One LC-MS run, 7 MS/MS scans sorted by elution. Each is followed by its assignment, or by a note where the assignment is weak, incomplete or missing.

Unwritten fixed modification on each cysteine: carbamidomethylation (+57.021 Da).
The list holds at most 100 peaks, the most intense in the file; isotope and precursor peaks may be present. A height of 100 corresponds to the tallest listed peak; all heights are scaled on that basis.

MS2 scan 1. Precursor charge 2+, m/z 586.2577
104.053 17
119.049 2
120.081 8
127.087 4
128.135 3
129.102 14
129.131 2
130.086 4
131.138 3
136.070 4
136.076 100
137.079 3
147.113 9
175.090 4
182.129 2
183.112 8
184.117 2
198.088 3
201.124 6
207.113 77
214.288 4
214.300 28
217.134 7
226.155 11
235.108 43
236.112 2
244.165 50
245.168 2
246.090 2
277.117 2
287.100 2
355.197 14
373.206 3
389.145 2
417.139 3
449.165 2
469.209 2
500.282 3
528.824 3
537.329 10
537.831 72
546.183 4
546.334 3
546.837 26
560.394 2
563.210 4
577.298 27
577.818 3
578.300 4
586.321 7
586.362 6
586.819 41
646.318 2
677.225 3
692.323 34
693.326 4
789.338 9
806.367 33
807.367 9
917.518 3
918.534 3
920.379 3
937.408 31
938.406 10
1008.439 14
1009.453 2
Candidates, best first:
  YAMNN[+0.9840]GFEPK | near certain, 99%
Peaks accounted for: {"136.076": "immonium Y", "207.113": "a(2)", "244.165": "y(2)", "235.108": "b(2)", "692.323": "y(6)", "806.367": "y(7)", "937.408": "y(8)", "577.298": "y(5)", "104.053": "immonium M", "355.197": "y(3)-H2O", "129.102": "y(1)-H2O", "1008.439": "y(9)", "226.155": "y(2)-H2O", "938.406": "y(8) M+1", "147.113": "y(1)", "789.338": "y(7)-NH3", "807.367": "y(7) M+1", "120.081": "immonium F", "130.086": "y(1)-NH3", "578.300": "y(5) M+1", "693.326": "y(6) M+1", "920.379": "y(8)-NH3", "373.206": "y(3)", "137.079": "immonium Y M+1", "246.090": "internal MN", "277.117": "internal FE", "245.168": "y(2) M+1", "449.165": "internal N[+0.9840]GFE", "469.209": "y(8)(2+)", "287.100": "internal NN[+0.9840]G", "236.112": "b(2) M+1"}

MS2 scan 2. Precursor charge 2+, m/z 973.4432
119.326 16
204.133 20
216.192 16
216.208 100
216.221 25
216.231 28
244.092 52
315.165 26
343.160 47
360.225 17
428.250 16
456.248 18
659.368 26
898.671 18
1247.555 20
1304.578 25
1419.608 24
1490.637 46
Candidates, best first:
  AGDVIADGPNM[+15.9949]DN[+0.9840]GELGVGK | likely, 80%
  AGDVIADGPN[+0.9840]M[+15.9949]DNGELGVGK | long shot, 10%
The site of the modification is ambiguous.
Peaks accounted for for the leading candidate: {"244.092": "b(3)", "343.160": "b(4)", "1490.637": "y(15)", "315.165": "a(4)", "659.368": "y(7)", "1304.578": "y(13)", "1419.608": "y(14)", "1247.555": "y(12)", "204.133": "y(2)", "456.248": "b(5)", "360.225": "y(4)", "428.250": "a(5)"}

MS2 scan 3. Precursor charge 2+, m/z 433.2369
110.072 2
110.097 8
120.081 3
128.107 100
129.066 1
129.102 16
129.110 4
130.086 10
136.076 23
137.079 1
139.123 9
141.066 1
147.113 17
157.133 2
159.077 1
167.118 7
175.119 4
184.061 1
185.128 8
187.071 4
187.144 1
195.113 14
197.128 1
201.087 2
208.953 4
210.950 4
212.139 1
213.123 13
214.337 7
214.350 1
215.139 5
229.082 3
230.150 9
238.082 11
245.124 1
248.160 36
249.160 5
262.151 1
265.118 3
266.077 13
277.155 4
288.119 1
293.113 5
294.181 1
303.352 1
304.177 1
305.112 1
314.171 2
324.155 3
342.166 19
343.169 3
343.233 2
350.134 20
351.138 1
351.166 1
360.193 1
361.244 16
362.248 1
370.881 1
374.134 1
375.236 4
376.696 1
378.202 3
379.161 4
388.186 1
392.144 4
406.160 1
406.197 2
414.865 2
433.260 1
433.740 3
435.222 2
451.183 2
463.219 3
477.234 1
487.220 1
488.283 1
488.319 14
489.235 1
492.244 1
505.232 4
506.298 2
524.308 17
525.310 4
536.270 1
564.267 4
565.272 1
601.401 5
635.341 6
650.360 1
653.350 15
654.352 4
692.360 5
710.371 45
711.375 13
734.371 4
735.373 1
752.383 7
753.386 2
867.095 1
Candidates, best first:
  [+42.0106]-LGEYLTK | very likely, 85%
Peaks accounted for: {"128.107": "a(1)", "710.371": "y(6)", "248.160": "y(2)", "136.076": "immonium Y", "350.134": "internal GEY", "342.166": "b(3)", "524.308": "y(4)", "147.113": "y(1)", "129.102": "y(1)-H2O", "361.244": "y(3)", "653.350": "y(5)", "195.113": "b(2)-H2O", "213.123": "b(2)", "711.375": "y(6) M+1", "130.086": "y(1)-NH3", "230.150": "y(2)-H2O", "185.128": "a(2)", "635.341": "y(5)-H2O", "293.113": "internal EY", "692.360": "y(6)-H2O", "215.139": "internal LT", "249.160": "internal YL-CO", "525.310": "y(4) M+1", "187.071": "internal GE", "277.155": "internal YL", "505.232": "b(4)", "654.352": "y(5) M+1", "129.110": "a(1) M+1", "324.155": "b(3)-H2O", "463.219": "internal GEYL", "265.118": "internal EY-CO", "378.202": "internal YLT", "343.169": "b(3) M+1", "506.298": "y(4)-H2O", "343.233": "y(3)-H2O", "406.197": "internal EYL", "314.171": "a(3)", "187.144": "internal LT-CO", "159.077": "internal GE-CO", "362.248": "y(3) M+1", "487.220": "b(4)-H2O", "351.138": "internal GEY M+1", "360.193": "internal YLT-H2O", "137.079": "immonium Y M+1", "388.186": "internal EYL-H2O", "197.128": "internal LT-H2O", "477.234": "a(4)"}

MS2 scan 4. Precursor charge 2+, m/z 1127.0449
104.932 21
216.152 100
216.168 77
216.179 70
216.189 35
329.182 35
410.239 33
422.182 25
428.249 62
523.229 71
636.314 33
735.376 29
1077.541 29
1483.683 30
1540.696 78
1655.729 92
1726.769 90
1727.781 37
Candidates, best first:
  VVASAVAN[+0.9840]GGYDANEVVITSCR | very likely, 90%
Peaks accounted for: {"1655.729": "y(15)", "1726.769": "y(16)", "1540.696": "y(14)", "523.229": "y(4)", "428.249": "b(5)", "1727.781": "y(16) M+1", "329.182": "internal VASA", "636.314": "y(5)", "410.239": "b(5)-H2O", "1483.683": "y(13)", "735.376": "y(6)", "1077.541": "y(9)", "422.182": "y(3)"}

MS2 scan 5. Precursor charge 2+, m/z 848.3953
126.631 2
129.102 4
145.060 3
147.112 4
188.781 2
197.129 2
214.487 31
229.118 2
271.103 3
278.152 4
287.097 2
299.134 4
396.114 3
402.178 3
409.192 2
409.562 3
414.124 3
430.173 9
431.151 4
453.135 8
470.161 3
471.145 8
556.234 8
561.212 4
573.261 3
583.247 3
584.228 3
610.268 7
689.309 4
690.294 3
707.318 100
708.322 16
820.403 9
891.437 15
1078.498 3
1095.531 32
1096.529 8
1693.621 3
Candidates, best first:
  SGGNN[+0.9840]GIGFAIPSNMMK | likely, 70%
  SGGN[+0.9840]NGIGFAIPSNMMK | long shot, 20%
Peaks accounted for for the leading candidate: {"707.318": "y(6)", "1095.531": "y(10)", "708.322": "y(6) M+1", "891.437": "y(8)", "430.173": "internal PSNM", "820.403": "y(7)", "1096.529": "y(10) M+1", "471.145": "b(6)-NH3", "610.268": "y(5)", "147.112": "y(1)", "278.152": "y(2)", "561.212": "internal PSNMM", "299.134": "internal PSN", "431.151": "b(5)", "689.309": "y(6)-H2O", "129.102": "y(1)-H2O", "690.294": "y(6)-NH3", "470.161": "b(6)-H2O", "583.247": "b(7)-H2O", "584.228": "b(7)-NH3", "145.060": "b(2)", "414.124": "b(5)-NH3", "1078.498": "y(10)-NH3", "409.192": "y(3)", "287.097": "internal GNN[+0.9840]"}

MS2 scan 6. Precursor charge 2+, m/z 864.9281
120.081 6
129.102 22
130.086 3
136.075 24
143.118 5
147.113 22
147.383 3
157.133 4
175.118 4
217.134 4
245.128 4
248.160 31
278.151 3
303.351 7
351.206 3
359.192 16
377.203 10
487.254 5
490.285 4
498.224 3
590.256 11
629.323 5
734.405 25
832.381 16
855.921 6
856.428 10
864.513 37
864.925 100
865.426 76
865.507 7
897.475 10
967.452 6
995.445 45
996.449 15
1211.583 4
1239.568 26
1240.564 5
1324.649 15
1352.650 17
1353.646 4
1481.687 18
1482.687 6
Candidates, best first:
  [+42.0106]-RFEDELYPFIETK | likely, 75%
Peaks accounted for: {"864.925": "prec(2+)", "865.426": "prec(2+) M+1", "995.445": "b(7)", "248.160": "y(2)", "1239.568": "b(9)", "734.405": "y(6)", "136.075": "immonium Y", "129.102": "y(1)-H2O", "147.113": "y(1)", "1481.687": "b(11)", "1352.650": "b(10)", "359.192": "y(3)-H2O", "832.381": "b(6)", "996.449": "b(7) M+1", "1324.649": "a(10)", "590.256": "b(4)", "856.428": "prec-H2O(2+) M+1", "377.203": "y(3)", "897.475": "y(7)", "1482.687": "b(11) M+1", "967.452": "a(7)", "855.921": "prec-H2O(2+)", "120.081": "immonium F", "487.254": "internal PFIE", "1240.564": "b(9) M+1", "217.134": "internal PF-CO", "245.128": "internal PF", "490.285": "y(4)", "1353.646": "b(10) M+1", "498.224": "b(7)(2+)", "130.086": "y(1)-NH3"}

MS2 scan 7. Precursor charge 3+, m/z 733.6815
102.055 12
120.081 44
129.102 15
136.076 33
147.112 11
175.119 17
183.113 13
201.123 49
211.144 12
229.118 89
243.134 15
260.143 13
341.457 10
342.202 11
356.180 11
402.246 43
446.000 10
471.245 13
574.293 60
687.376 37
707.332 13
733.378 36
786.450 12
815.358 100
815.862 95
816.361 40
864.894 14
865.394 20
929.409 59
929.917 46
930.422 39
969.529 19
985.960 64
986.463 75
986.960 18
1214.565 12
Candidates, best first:
  VEIEVPEEYMGDVIGDINR and a sodium ion in place of a proton (+21.982 Da), position not fixed by the fragments | very likely, 90%
Peaks accounted for: {"815.358": "y(14)(2+)", "815.862": "y(14)(2+) M+1", "229.118": "b(2)", "986.463": "y(17)(2+) M+1", "985.960": "y(17)(2+)", "574.293": "y(5)", "929.409": "y(16)(2+)", "201.123": "a(2)", "929.917": "y(16)(2+) M+1", "402.246": "y(3)", "816.361": "y(14)(2+) M+2", "930.422": "y(16)(2+) M+2", "687.376": "y(6)", "136.076": "immonium Y", "865.394": "y(15)(2+) M+1", "986.960": "y(17)(2+) M+2", "175.119": "y(1)", "243.134": "internal EI", "864.894": "y(15)(2+)", "471.245": "b(4)", "786.450": "y(7)", "102.055": "immonium E", "342.202": "b(3)"}

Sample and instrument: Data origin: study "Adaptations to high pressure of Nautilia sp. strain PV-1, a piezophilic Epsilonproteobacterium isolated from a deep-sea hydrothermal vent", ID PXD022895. Derived from Nautilia sp. PV-1. Sample conditions: strain: PV-1; material: cells; genome: NZ_CP026530. Protein digestion was performed with trypsin. Instrument for these spectra: Q Exactive HF.